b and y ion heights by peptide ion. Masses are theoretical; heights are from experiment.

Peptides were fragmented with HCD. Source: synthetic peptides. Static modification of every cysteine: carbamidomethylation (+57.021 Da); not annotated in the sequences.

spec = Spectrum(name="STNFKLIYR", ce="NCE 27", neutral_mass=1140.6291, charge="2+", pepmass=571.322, data={175.119: (17, "y1"), 189.087: (21, "b2"), 303.130: (25, "b3"), 338.182: (22, "y2"), 346.726: (4, "y5^2"), 420.261: (11, "y6^2"), 450.198: (19, "b4"), 451.266: (34, "y3"), 477.282: (86, "y7^2"), 527.806: (37, "y8^2"), 564.350: (100, "y4"), 578.293: (4, "b5"), 691.377: (14, "b6"), 692.445: (79, "y5"), 804.461: (9, "b7"), 839.514: (52, "y6"), 953.557: (44, "y7"), 967.525: (6, "b8")})

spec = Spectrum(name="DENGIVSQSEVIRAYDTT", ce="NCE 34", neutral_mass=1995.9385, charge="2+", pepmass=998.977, data={120.066: (16, "y1"), 221.113: (5, "y2"), 245.077: (29, "b2"), 359.120: (12, "b3"), 416.141: (100, "b4"), 529.225: (16, "b5"), 628.294: (4, "b6"), 685.333: (5, "y12^2"), 726.342: (25, "y6"), 839.426: (17, "y7"), 938.494: (13, "y8"), 1067.537: (9, "y9"), 1154.569: (30, "y10"), 1282.627: (15, "y11"), 1369.659: (65, "y12"), 1427.713: (3, "b13"), 1468.728: (56, "y13"), 1581.812: (4, "y14"), 1638.833: (5, "y15"), 1776.840: (2, "b16")})

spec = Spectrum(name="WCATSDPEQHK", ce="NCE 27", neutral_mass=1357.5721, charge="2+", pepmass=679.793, data={147.113: (10, "y1"), 284.172: (10, "y2"), 347.117: (59, "b2"), 412.230: (5, "y3"), 418.154: (19, "b3"), 506.738: (2, "y9^2"), 519.202: (5, "b4"), 586.754: (26, "y10^2"), 606.234: (5, "b5"), 638.326: (78, "y5"), 721.261: (13, "b6"), 753.353: (11, "y6"), 840.385: (27, "y7"), 941.432: (39, "y8"), 1012.469: (100, "y9"), 1075.415: (3, "b9"), 1172.500: (15, "y10"), 1212.474: (5, "b10")})

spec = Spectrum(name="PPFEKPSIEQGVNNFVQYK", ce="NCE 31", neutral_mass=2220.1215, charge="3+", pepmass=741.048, data={147.113: (29, "y1"), 195.113: (8, "b2"), 310.176: (85, "y2"), 342.181: (10, "b3"), 438.235: (62, "y3"), 448.747: (5, "b8^2"), 471.224: (31, "b4"), 513.269: (17, "b9^2"), 537.303: (51, "y4"), 577.298: (15, "b10^2"), 598.807: (4, "y10^2"), 599.319: (62, "b5"), 605.809: (20, "b11^2"), 655.343: (15, "b12^2"), 684.372: (34, "y5"), 712.364: (21, "b13^2"), 769.386: (34, "b14^2"), 783.404: (11, "b7"), 798.414: (34, "y6"), 811.912: (7, "y14^2"), 842.920: (16, "b15^2"), 875.960: (6, "y15^2"), 892.454: (6, "b16^2"), 896.488: (22, "b8"), 912.457: (100, "y7"), 1011.526: (21, "y8"), 1014.015: (6, "y17^2"), 1025.530: (24, "b9"), 1062.542: (17, "y18^2"), 1068.547: (71, "y9"), 1153.589: (6, "b10"), 1196.606: (19, "y10"), 1210.610: (6, "b11"), 1325.648: (11, "y11"), 1423.722: (3, "b13"), 1622.817: (12, "y14")})

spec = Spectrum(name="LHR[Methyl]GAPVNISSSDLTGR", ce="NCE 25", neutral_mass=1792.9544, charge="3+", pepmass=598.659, data={232.140: (3, "y2"), 251.150: (1, "b2"), 275.166: (2, "b5^2"), 323.693: (9, "b6^2"), 333.188: (5, "y3"), 368.185: (1, "y7^2"), 373.227: (18, "b7^2"), 411.701: (2, "y8^2"), 430.248: (97, "b8^2"), 446.272: (9, "y4"), 468.243: (3, "y9^2"), 478.288: (3, "b4"), 486.791: (87, "b9^2"), 525.265: (1, "y10^2"), 530.307: (30, "b10^2"), 549.326: (12, "b5"), 561.299: (12, "y5"), 573.823: (3, "b11^2"), 617.339: (1, "b12^2"), 623.325: (4, "y12^2"), 648.331: (24, "y6"), 674.852: (5, "b13^2"), 731.394: (2, "b14^2"), 735.363: (51, "y7"), 745.447: (17, "b7"), 772.413: (1, "y15^2"), 781.918: (1, "b15^2"), 822.395: (100, "y8"), 859.490: (33, "b8"), 935.479: (14, "y9"), 972.574: (4, "b9"), 1049.522: (9, "y10")})

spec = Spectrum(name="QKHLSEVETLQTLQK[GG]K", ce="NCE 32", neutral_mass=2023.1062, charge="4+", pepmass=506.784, data={147.113: (22, "y1"), 257.161: (4, "b2"), 315.700: (4, "y4^2"), 362.193: (4, "b6^2"), 366.224: (3, "y5^2"), 389.251: (46, "y2"), 394.220: (8, "b3"), 411.727: (11, "b7^2"), 430.253: (3, "y6^2"), 476.248: (29, "b8^2"), 517.309: (64, "y3"), 526.772: (75, "b9^2"), 583.314: (30, "b10^2"), 594.336: (4, "b5"), 630.393: (62, "y4"), 647.344: (16, "b11^2"), 697.867: (5, "b12^2"), 723.378: (10, "b6"), 731.441: (100, "y5"), 754.409: (4, "b13^2"), 822.447: (6, "b7"), 859.500: (19, "y6"), 951.489: (9, "b8"), 1052.537: (10, "b9"), 1165.621: (3, "b10")})

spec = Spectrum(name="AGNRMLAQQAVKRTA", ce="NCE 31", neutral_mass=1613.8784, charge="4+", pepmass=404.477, data={129.066: (12, "b2"), 191.103: (2, "y2"), 238.153: (3, "y4^2"), 287.687: (9, "y5^2"), 322.171: (4, "b6^2"), 323.206: (7, "y6^2"), 347.204: (11, "y3"), 387.235: (7, "y7^2"), 399.210: (18, "b4"), 421.719: (4, "b8^2"), 451.264: (10, "y8^2"), 475.299: (40, "y4"), 485.748: (5, "b9^2"), 486.783: (40, "y9^2"), 496.281: (23, "y13^3"), 515.288: (100, "y14^3"), 530.250: (15, "b5"), 543.325: (11, "y10^2"), 574.367: (46, "y5"), 608.845: (3, "y11^2"), 643.334: (30, "b6"), 645.404: (60, "y6"), 714.372: (8, "b7"), 773.463: (37, "y7"), 901.521: (3, "y8"), 970.489: (3, "b9")})